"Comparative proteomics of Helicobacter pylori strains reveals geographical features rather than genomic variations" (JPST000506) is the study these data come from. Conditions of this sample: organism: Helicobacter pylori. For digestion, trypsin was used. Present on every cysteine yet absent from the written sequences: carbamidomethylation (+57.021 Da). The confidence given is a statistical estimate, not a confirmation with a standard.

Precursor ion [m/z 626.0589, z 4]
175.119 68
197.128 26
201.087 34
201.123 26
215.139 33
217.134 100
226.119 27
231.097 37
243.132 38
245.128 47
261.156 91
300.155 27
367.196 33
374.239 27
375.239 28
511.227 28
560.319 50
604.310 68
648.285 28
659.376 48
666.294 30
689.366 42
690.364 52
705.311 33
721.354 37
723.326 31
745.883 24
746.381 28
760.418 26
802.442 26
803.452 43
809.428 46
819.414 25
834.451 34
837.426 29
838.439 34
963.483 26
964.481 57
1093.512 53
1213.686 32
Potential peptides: {"EEGGRHTPFFTNYRPQFYVR": "good, 90%"}
Precursor error: +1.1 ppm | Cleavages seen: 5 of 19 | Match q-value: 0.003 | Order taken from the database: E1-H6, T7-P8, F10-R14, P15-V19
What each peak is: 175.119 -> y1, 231.097 -> a2, 511.227 -> b5-H2O, 648.285 -> b6-H2O, 666.294 -> b6, 745.883 -> y11²⁺, 746.381 -> y11²⁺ isotope, 809.428 -> y6, 819.414 -> y12²⁺